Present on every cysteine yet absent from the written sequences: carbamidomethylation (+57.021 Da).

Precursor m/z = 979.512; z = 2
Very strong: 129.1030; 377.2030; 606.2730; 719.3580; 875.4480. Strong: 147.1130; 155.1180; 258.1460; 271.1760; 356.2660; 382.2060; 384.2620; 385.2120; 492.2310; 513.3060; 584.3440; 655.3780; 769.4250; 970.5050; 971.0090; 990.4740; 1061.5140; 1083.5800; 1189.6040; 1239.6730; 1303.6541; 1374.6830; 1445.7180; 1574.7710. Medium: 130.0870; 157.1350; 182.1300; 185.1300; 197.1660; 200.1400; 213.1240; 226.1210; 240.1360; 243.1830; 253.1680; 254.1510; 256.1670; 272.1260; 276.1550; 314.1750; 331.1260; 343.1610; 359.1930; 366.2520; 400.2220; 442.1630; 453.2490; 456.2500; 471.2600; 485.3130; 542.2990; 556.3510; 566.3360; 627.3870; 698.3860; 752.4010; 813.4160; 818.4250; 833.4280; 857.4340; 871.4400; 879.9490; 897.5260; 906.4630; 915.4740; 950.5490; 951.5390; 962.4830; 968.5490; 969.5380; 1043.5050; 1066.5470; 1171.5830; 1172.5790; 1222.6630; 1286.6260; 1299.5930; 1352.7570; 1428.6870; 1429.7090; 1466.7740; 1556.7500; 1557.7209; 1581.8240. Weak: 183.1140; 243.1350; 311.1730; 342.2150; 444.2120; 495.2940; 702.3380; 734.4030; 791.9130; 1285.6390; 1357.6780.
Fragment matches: [(875.4480, "y8"), (377.2030, "y3"), (719.3580, "y6"), (129.1030, "y1-18"), (606.2730, "y5"), (1061.5140, "y10"), (655.3780, "b7"), (384.2620, "b4"), (356.2660, "a4"), (584.3440, "b6"), (1374.6830, "y13"), (513.3060, "b5"), (1083.5800, "b11"), (990.4740, "y9"), (971.0090, "prec-17^2"), (1445.7180, "y14"), (147.1130, "y1"), (769.4250, "b8"), (271.1760, "b3"), (492.2310, "y4"), (1303.6541, "y12"), (1574.7710, "y15"), (970.5050, "prec-18^2"), (1189.6040, "y11"), (258.1460, "y2-18"), (1239.6730, "b13"), (343.1610, "internal LND"), (276.1550, "y2"), (897.5260, "b9"), (253.1680, "b3-18"), (200.1400, "b2"), (185.1300, "internal AI"), (879.9490, "y17^2"), (1286.6260, "y12-17"), (906.4630, "b18^2"), (182.1300, "b2-18"), (1352.7570, "b14"), (130.0870, "y1-17"), (752.4010, "b8-17"), (1428.6870, "y14-17"), (968.5490, "b10"), (915.4740, "y18^2"), (818.4250, "y7"), (157.1350, "internal AI-28"), (256.1670, "internal AAI"), (254.1510, "b3-17"), (1066.5470, "b11-17"), (1556.7500, "y15-18"), (950.5490, "b10-18"), (272.1260, "internal EAA"), (951.5390, "b10-17"), (627.3870, "a7"), (1581.8240, "b16"), (857.4340, "y8-18"), (871.4400, "y17-17^2"), (359.1930, "y3-18"), (243.1830, "a3"), (1043.5050, "y10-18"), (566.3360, "b6-18"), (366.2520, "b4-18"), (331.1260, "internal NDT"), (1172.5790, "y11-17"), (833.4280, "b17-17^2"), (1171.5830, "y11-18"), (542.2990, "b11^2"), (183.1140, "b2-17"), (702.3380, "y6-17"), (243.1350, "internal IE"), (1357.6780, "y13-17"), (444.2120, "internal LNDT"), (1285.6390, "y12-18"), (495.2940, "b5-18")]
Proposed peptides:
1. KAAIEAANKADGVLNDTEK, confident
Modified residues: none
Monoisotopic mass: 1957.0116 Da
Bonds covered: 18 of 18
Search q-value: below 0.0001
Taxon: Neurospora crassa
Order not shown by the fragments: none

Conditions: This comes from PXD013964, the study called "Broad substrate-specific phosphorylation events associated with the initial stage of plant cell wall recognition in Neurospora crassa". The sample material stems from Neurospora crassa. The sample: strain: FGSC 2489; genotype: wild type; medium: Vogel's salts, pre-grown on 2% sucrose; treatment: D-xylose; dose: 2 mM; time: 2 minute. Digestion of the proteins employed trypsin. The mass spectrometer used for acquisition was Q Exactive.